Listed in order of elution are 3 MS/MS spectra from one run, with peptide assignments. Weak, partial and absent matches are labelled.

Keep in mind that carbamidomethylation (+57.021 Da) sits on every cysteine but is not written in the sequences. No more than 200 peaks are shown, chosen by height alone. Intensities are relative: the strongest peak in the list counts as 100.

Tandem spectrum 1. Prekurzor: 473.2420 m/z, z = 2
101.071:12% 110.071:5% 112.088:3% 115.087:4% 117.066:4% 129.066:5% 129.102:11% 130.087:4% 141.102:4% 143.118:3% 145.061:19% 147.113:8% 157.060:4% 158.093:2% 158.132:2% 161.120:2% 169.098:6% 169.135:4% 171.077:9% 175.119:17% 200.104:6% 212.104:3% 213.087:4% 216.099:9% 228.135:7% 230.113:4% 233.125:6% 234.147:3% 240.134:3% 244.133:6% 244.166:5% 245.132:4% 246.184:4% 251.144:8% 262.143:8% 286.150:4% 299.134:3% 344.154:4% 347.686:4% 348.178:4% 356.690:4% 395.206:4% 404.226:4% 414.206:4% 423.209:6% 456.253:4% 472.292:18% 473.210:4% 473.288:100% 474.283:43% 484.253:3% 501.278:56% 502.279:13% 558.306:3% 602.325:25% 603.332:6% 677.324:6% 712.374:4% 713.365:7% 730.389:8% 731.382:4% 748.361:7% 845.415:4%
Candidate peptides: unassigned
Precursor neutral mass: 944.469 Da

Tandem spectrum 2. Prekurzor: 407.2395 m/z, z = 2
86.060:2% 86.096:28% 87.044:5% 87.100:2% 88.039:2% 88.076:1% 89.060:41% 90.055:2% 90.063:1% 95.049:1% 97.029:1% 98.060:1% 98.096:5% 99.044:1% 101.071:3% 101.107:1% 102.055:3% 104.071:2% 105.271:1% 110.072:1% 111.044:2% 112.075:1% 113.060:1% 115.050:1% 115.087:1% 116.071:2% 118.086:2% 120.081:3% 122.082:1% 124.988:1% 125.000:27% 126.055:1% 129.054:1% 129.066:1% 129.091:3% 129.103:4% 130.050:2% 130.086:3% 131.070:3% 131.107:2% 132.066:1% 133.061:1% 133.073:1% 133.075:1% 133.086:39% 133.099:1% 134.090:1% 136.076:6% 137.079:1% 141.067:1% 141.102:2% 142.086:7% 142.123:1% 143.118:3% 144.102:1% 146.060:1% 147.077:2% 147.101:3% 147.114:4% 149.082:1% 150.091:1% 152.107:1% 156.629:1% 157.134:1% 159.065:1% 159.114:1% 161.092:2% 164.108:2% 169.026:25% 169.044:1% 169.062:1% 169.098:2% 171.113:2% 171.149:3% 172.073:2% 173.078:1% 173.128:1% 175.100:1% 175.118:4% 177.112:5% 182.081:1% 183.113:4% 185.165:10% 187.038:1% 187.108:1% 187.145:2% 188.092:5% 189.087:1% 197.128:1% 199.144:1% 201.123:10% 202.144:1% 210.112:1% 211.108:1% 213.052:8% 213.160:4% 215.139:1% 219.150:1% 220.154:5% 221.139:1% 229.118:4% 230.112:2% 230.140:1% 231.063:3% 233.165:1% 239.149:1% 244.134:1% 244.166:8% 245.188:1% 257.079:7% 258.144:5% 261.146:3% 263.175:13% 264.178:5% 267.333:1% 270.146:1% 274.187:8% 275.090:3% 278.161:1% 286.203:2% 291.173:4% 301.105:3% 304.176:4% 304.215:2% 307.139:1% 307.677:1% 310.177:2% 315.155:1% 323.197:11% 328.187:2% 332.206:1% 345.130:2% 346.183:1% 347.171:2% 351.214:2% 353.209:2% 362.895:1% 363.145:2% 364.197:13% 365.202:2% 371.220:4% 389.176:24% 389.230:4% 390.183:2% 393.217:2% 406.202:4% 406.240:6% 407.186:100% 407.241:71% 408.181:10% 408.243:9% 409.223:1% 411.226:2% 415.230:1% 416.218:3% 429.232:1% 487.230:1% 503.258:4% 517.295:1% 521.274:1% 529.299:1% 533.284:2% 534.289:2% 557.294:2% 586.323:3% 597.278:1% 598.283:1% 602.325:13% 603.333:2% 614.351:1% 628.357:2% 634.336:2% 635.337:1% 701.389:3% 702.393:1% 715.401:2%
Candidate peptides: unidentified
Precursor neutral mass: 812.464 Da
Some peaks fit a peptide that may have been co-isolated: EVVTQPAA, 2+, precursor 407.72. Ions: 90.055 is y1+, 161.092 is y2+, 229.118 is b2+, 258.144 is y3+, 328.187 is b3+, 429.232 is b4+, 557.294 is b5+, 586.323 is y6+

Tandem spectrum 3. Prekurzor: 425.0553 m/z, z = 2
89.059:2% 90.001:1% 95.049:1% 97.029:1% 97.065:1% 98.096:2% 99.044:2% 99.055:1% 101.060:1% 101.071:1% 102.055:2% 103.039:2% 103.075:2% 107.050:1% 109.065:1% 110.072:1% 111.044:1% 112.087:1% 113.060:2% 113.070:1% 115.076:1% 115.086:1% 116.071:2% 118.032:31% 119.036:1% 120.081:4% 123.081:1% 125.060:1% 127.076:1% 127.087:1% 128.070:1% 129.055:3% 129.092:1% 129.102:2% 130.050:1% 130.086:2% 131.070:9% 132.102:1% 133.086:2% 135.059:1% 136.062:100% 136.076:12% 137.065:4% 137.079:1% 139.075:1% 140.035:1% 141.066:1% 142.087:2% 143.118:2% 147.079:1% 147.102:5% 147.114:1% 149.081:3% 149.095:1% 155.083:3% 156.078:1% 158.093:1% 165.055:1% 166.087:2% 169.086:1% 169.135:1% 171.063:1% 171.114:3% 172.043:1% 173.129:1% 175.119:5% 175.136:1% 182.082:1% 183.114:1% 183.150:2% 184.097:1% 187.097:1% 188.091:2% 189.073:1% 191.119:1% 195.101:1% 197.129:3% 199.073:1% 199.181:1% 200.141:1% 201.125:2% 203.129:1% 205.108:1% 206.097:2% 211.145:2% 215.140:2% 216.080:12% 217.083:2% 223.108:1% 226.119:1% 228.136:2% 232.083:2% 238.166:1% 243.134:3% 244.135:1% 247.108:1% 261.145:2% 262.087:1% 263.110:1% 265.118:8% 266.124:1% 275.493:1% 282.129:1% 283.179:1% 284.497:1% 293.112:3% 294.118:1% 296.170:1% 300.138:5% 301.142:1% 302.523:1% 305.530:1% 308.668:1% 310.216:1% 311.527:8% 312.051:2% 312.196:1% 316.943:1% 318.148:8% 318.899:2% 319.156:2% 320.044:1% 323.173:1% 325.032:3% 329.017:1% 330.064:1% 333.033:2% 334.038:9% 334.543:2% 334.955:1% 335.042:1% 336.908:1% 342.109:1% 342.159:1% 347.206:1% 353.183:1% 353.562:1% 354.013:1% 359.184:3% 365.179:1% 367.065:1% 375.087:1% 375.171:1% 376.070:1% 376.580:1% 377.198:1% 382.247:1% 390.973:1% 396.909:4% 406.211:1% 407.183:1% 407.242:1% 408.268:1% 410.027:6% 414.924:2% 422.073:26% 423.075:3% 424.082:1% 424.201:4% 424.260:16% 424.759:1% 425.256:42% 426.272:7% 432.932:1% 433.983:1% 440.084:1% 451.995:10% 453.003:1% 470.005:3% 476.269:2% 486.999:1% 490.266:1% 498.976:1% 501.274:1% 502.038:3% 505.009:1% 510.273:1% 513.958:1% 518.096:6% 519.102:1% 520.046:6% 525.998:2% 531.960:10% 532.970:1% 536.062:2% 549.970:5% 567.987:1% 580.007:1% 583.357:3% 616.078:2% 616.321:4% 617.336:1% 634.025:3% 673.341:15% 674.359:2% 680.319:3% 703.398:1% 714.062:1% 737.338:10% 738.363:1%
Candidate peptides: unknown
Precursor neutral mass: 848.096 Da

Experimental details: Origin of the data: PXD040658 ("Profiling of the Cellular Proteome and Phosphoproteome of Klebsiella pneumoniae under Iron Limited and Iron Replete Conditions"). Species sampled: Escherichia coli. The study profiles the total proteome and phosphoproteome of Klebsiella pneumoniae grown in iron-limited versus iron-replete M9 minimal medium to understand responses to nutrient limitation. Cultures were grown in quadruplicate, and phosphopeptides were enriched from digested cell lysates. Sample details: strain: ATCC 700721; material: cells; treatment: iron replete (10 µM FeSO4); medium: M9 minimal medium; extract: phosphopeptide enrichment (TiO2). Proteolysis was carried out with trypsin. Acquired on Orbitrap Exploris 240 with HCD.